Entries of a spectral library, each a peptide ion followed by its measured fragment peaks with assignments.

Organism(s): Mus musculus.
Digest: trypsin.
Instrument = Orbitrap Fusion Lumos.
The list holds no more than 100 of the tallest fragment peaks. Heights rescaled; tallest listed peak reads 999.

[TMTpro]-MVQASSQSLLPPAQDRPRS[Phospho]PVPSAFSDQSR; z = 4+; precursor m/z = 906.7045
152.06  18
175.12  32 y1
181.58  19
198.09  45 int SQ-H2O
199.07  19
216.10  38 int SQ
230.17  25
285.12  62 int SSQ-H2O
303.13  28 int SSQ
305.21  23 intact tag
321.13  31
356.16  16
372.15  16
390.21  135 y3
408.26  17 a1
436.25  138 b1
443.19  15
445.25  16
451.32  73
509.23  32 int PPAQD
530.34  18
535.32  186 b2
538.35  24
625.38  69
663.38  415 b3
665.34  22 int PPAQDR
724.45  22
734.42  450 b4
757.38  20
764.40  18
772.85  16
803.44  90 b5-H2O
810.37  24 y7
811.48  23
821.45  285 b5
857.96  16
872.46  22
890.47  163 b6-H2O
898.52  39
908.48  122 b6
969.55  41
971.49  16
987.50  25
987.51  35
992.49  18
994.46  146 y9
1000.52  20
1018.53  43 b7-H2O
1036.54  47 b7
1050.52  22
1069.54  28
1087.55  36
1105.56  307 b8-H2O
1116.07  16
1123.57  232 b8
1155.64  36
1190.58  160 y11
1218.64  49 b9-H2O
1225.14  20
1236.66  33 b9
1253.62  25
1259.60  32 y12-H3PO4
1294.63  19 y23++
1349.74  46 b10
1613.73  33
1626.83  41
1631.74  30
1650.84  65
1668.86  143 y15-H3PO4
1686.86  27
1766.84  50 y15
1787.88  44
1805.89  77
2002.97  50
2020.99  118
2038.01  84
2063.01  72
2080.03  85 y19-H3PO4
2117.05  162
2130.06  17
2133.07  21
2135.06  372
2142.04  100
2147.07  20
2153.08  18
2159.06  512
2177.08  999 y20-H3PO4
2195.09  129
2249.14  36
2257.04  60 y20-H2O
2273.15  48
2275.06  257 y20
2290.16  96 y21-H3PO4
2333.18  18
2336.24  59 b19-H3PO4
2385.23  22
2490.28  46 y23-H3PO4
3369.70  94
3525.82  56
3543.82  26
Posterior probability: 99%

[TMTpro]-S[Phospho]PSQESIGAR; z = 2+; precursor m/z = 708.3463
110.07  17
112.05  48
112.09  16 immonium R-NH3
115.09  19
120.08  11
136.06  34
136.08  15
152.06  140
158.09  28 y1-NH3
173.15  10
174.04  10
175.12  127 y1
181.58  13
194.23  10
196.11  12
198.09  11
211.12  11
213.09  18
224.10  19
230.17  98
230.37  10
232.09  10
243.35  11
245.08  10
246.16  12 y2
248.19  46
250.20  12
272.17  18
286.15  38 y3-NH3
303.18  30 y3
303.20  17
304.16  12
305.21  80 intact tag
312.05  18
322.24  13
323.22  50
334.69  14
348.26  19
364.25  12
374.24  248
376.25  15
388.29  21
392.25  70
399.23  14 y4-NH3
416.26  27 y4
442.73  18
451.32  70
467.23  13
485.28  16 y5-H2O
503.29  100 y5
520.69  11
534.32  10
535.76  15
538.35  13
548.37  32
568.23  14
589.33  12
596.02  12
610.37  16
614.32  16 y6-H2O
632.34  30 y6
638.29  14 b3-H2O
644.35  12
645.84  12
650.35  108
659.36  762 prec-H3PO4++
668.36  584
673.40  31
699.34  26 prec-H2O++
750.34  14
760.40  27 y7
815.42  29 b5-H3PO4
818.76  12
833.43  16
847.43  20 y8
884.44  26
886.88  12
902.45  29 b6-H3PO4
922.64  13
926.47  50 y9-H2O
932.45  11
944.48  442 y9
1013.50  33
1037.68  13
1070.52  73
1088.54  47
1115.40  11
1127.55  12
1140.55  11
1144.57  196
1157.57  110
1162.59  999
1180.60  331
1189.58  19
1191.58  63
1242.54  14
Posterior probability: 99%